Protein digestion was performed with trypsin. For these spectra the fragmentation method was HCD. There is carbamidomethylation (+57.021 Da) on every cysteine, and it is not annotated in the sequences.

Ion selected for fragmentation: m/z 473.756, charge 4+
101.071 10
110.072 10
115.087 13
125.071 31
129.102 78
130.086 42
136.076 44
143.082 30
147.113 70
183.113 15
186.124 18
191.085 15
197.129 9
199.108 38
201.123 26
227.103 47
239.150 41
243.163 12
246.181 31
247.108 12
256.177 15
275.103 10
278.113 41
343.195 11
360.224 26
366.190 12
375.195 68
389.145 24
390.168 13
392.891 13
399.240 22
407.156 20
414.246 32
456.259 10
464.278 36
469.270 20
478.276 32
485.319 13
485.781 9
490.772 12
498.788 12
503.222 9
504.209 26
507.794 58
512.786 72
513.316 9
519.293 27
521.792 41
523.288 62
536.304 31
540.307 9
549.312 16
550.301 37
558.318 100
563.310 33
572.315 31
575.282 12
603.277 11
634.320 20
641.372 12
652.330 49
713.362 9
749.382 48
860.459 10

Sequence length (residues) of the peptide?
Peptide length = 17 residues.

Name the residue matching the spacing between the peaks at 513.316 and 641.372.
For a gap of 128.056, the match is glutamine (Q), with residue mass 128.059.

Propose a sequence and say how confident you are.
VRSAVQRGTSTPEYNVK (99%)

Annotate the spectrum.
- 129.102: y1-H2O
- 512.786: b10-H2O²⁺
- 147.113: y1
- 375.195: y6²⁺
- 523.288: y4
- 652.330: y5
- 749.382: y6
- 227.103: PE internal
- 136.076: imm(Y)
- 130.086: y1-NH3
- 278.113: YN internal
- 239.150: b2-NH3
- 521.792: b10²⁺
- 199.108: TP internal
- 563.310: b11-H2O²⁺
- 478.276: b9²⁺
- 414.246: b4
- 246.181: y2
- 572.315: b11²⁺
- 504.209: PEYN internal
- 360.224: y3
- 389.145: EYN-H2O internal
- 399.240: b7²⁺
- 469.270: b9-H2O²⁺
- 634.320: y5-H2O
- 407.156: EYN internal
- 256.177: b2
- 390.168: PEY internal
- 485.319: a5
- 641.372: b6
- 366.190: y6-H2O²⁺
- 603.277: PEYNV internal
- 343.195: y3-NH3
- 101.071: imm(Q)
- 513.316: b5

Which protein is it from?
Calpain-5 (Capn5, O08688), residues 549 to 565.